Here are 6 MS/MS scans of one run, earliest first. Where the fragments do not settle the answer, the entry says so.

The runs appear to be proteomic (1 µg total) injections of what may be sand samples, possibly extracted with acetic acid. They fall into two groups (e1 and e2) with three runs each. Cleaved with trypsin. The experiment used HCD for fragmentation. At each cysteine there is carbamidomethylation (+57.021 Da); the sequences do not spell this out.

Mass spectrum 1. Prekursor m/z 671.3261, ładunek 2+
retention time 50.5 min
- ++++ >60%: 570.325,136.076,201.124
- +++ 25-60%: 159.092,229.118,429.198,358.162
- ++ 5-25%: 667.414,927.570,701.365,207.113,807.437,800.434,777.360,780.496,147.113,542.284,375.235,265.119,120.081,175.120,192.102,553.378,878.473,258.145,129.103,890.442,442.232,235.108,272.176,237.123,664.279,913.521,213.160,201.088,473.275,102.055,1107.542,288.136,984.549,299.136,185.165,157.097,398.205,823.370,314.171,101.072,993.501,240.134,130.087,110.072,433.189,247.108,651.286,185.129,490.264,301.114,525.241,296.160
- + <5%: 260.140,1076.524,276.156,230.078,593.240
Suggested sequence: YANDAGFLDSIR 95%
Molecular formula: C59H88N16O20
Annotated peaks: 175.120 (y1 +R), 375.235 (y3 +SI), 490.264 (y4 +D), 807.437 (y7 +GFL), 878.473 (y8 +A), 993.501 (y9 +D), 1107.542 (y10 +N), 235.108 (b2 +YA), 207.113 (a2), 120.081 (imm. F), 136.076 (imm. Y)
Probably mixed in: YTWILADSDEK/2 at m/z 670.82, with 147.113 (y1), 265.119 (b2), 276.156 (y2), 593.240 (y5), 664.279 (y6), 777.360 (y7), 890.442 (y8), 1076.524 (y9)

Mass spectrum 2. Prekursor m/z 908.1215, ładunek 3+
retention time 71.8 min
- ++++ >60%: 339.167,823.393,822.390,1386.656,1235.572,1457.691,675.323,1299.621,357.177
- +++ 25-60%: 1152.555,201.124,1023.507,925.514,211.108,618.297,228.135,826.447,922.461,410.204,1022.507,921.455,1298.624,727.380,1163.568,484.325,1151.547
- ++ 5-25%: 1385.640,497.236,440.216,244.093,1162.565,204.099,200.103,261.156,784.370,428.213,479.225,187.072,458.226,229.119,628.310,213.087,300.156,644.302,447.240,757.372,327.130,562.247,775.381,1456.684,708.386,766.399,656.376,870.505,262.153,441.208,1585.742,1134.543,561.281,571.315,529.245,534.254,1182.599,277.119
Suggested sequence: VPPGNYVVVPSTFEPNEEAEFMLR at M+1 85%
Molecular formula: C124H185N29O38S
Annotated peaks: 766.399 (y6), 1235.572 (y10), 618.297 (y10++), 628.310 (b6), 727.380 (b7 +V), 826.447 (b8 +V), 925.514 (b9 +V), 447.240 (b5-H2O)

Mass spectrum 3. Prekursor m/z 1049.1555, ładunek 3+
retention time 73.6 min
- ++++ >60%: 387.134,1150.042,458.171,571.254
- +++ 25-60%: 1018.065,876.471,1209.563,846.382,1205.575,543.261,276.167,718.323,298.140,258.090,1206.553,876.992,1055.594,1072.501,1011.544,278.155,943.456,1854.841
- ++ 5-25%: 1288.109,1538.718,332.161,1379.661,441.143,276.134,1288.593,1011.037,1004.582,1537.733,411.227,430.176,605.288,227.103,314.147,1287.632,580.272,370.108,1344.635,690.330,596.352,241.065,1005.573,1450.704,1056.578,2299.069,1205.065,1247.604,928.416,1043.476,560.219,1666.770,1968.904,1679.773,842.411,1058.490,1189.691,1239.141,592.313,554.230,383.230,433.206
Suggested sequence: CPEALFQPSFLGMESAGIHETSYNSIMK at M+1 85%
Molecular formula: C138H210N34O44S3
Annotated peaks: 278.155 (y2 +MK), 592.313 (y5 +NSI), 842.411 (y7 +SY), 943.456 (y8 +T), 1072.501 (y9 +E), 1209.563 (y10 +H), 605.288 (y10++), 1379.661 (y12 +GI), 690.330 (y12++), 1450.704 (y13 +A), 1537.733 (y14 +S), 1666.770 (y15 +E), 1854.841 (y17 +GM), 2299.069 (y21), 1150.042 (y21++), 258.090 (b2 +CP), 387.134 (b3 +E), 458.171 (b4 +A), 571.254 (b5 +L), 718.323 (b6 +F), 846.382 (b7 +Q), 1205.065 (y22-H2O++), 430.176 (a4), 543.261 (a5), 227.103 (PE internal), 276.134 (FQ internal), 298.140 (PEA internal), 332.161 (PSF internal), 411.227 (PEAL internal), 1205.575 (y22-H2O++ iso1)

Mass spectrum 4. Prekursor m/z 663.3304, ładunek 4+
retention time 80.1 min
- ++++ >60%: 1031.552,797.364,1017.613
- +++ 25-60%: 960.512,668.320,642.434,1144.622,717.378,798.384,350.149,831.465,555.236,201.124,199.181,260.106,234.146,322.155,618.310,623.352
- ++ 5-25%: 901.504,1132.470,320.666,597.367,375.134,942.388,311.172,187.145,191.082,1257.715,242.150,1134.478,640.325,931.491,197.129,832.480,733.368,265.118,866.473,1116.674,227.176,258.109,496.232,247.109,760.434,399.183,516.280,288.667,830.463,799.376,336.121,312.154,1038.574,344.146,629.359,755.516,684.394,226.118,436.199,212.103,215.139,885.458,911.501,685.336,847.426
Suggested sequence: M[Oxidation]VHNGIEYGDMQLIAEAYHLLSK at M+2 98%
Molecular formula: C117H182N30O36S2
Annotated peaks: 234.146 (y2 +SK), 597.367 (y5 +HLL), 760.434 (y6 +Y), 831.465 (y7 +A), 960.512 (y8 +E), 1031.552 (y9 +A), 516.280 (y9++), 1144.622 (y10 +I), 1257.715 (y11 +L), 629.359 (y11++), 247.109 (b2 +M[Oxidation]V), 555.236 (b5 +HNG), 668.320 (b6 +I), 797.364 (b7 +E), 399.183 (b7++), 1132.470 (b10 +YGD), 684.394 (y12-H2O++), 640.325 (a6), 336.121 (YGD internal), 375.134 (DMQ internal)

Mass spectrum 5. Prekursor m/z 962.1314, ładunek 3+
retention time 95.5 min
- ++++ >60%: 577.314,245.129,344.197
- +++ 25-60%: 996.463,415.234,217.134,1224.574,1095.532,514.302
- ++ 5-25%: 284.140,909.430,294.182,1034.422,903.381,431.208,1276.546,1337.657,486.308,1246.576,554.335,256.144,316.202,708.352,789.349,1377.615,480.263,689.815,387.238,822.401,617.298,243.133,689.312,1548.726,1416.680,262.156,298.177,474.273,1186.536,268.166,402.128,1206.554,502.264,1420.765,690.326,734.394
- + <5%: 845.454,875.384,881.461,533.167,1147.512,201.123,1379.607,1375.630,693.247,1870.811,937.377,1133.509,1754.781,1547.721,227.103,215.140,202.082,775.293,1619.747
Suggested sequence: AVPFVPISGFN[Deamidated]GDNMLEVSSNMPWFK 85%; else AVPFVPISGFNGDN[Deamidated]MLEVSSNMPWFK 5%
Molecular formula: C133H194N30O38S2
Annotated peaks (top candidate): 294.182 (y2 +FK), 480.263 (y3 +W), 577.314 (y4 +P), 708.352 (y5 +M), 822.401 (y6 +N), 909.430 (y7 +S), 996.463 (y8 +S), 1095.532 (y9 +V), 1224.574 (y10 +E), 1337.657 (y11 +L), 1754.781 (y15), 268.166 (b3 +AVP), 415.234 (b4 +F), 514.302 (b5 +V), 1416.680 (b14), 1547.721 (b15 +M), 1206.554 (y10-H2O), 387.238 (a4), 486.308 (a5), 201.123 (IS internal), 202.082 (SN internal), 215.140 (LE-CO internal), 217.134 (PF-CO internal), 243.133 (LE internal), 245.129 (PF internal), 256.144 (PW-CO internal), 284.140 (PW internal), 298.177 (PIS internal), 344.197 (VPF internal), 402.128 (N[Deamidated]GDN internal), 431.208 (PWF internal), 502.264 (PISGF internal), 554.335 (PFVPI internal), 617.298 (PISGFN[Deamidated] internal)

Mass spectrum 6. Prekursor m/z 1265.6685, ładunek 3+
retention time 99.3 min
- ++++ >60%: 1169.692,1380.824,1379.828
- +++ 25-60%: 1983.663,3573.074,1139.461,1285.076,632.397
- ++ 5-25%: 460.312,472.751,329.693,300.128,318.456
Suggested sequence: LSNTLNTLLVDLGLDDDEGTNAEPIPVQNVTASILK at M+2 55%
Annotated peaks: 460.312 (y4), 632.397 (y6 +TA), 1169.692 (y11), 1379.828 (y13 +PI), 1380.824 (y13 iso1)